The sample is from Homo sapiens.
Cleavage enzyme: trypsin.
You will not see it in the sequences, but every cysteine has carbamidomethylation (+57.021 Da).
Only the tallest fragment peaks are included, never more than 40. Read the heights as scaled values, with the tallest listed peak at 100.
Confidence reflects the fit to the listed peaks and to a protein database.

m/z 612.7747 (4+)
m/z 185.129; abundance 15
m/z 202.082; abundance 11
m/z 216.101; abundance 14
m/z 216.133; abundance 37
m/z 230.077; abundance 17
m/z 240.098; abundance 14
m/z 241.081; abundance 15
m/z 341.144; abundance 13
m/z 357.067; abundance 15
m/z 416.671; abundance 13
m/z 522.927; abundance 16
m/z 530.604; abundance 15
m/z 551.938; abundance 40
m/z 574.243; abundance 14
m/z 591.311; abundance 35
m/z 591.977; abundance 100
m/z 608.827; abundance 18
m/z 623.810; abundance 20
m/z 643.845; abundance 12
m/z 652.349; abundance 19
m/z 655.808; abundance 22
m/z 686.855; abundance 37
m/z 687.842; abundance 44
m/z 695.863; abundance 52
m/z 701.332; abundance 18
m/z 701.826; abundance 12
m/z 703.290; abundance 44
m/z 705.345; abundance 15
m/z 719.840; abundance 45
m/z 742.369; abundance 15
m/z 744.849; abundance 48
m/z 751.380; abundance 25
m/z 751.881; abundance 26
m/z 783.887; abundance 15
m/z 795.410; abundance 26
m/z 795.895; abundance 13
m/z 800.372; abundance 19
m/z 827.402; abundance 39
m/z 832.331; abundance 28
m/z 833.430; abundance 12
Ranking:
- (pyro)-QSQSTEASASNRFSNDSQLHDR: 0.45
- something else: 0.55
Observed mass: 2447.070 Da
Assignments:
687.842: y11^2
744.849: y12^2